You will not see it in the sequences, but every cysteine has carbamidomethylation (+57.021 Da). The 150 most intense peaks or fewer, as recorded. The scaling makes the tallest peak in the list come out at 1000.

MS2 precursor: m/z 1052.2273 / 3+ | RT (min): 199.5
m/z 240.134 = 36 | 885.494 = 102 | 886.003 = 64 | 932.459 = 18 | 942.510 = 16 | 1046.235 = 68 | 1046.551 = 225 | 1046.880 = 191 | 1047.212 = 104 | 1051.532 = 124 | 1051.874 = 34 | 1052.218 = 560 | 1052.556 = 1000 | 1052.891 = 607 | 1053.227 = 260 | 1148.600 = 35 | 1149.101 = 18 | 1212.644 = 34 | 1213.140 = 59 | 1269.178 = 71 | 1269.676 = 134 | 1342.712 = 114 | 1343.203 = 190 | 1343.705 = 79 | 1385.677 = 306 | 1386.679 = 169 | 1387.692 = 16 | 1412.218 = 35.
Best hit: EKNVFLQLNADKIAGKPENIVENMINGR
How sure: about even, 60%
Measured neutral mass: 3153.660 Da
Interpreted peaks: precursor(3+)+i = 1052.556; precursor(3+)+2i = 1052.891; precursor(3+) = 1052.218; y12 = 1385.677; precursor(3+)+3i = 1053.227; precursor-NH3(3+) = 1046.551; precursor-NH3(3+)+i = 1046.880; y24(2+)+i = 1343.203; y12+i = 1386.679; y23(2+)+i = 1269.676; y24(2+) = 1342.712; precursor-NH3(3+)+2i = 1047.212; b16(2+) = 885.494; y24(2+)+2i = 1343.705; y23(2+) = 1269.178; precursor-H2O(3+) = 1046.235; b16(2+)+i = 886.003; y22(2+)+i = 1213.140; b2-H2O = 240.134; y21(2+) = 1148.600; y22(2+) = 1212.644; y8 = 932.459; y21(2+)+i = 1149.101; y12+2i = 1387.692

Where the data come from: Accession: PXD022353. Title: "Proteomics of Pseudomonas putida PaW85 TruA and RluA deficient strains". The biological source of the sample is Pseudomonas putida KT2440. Experimental condition: strain: PaW85 (KT2440 isogenic); material: whole cells; genotype: truA deletion; medium: M9 glucose + casamino acids; time: mid-log phase. The peptides result from digestion with trypsin. Acquisition was done on LTQ Orbitrap XL.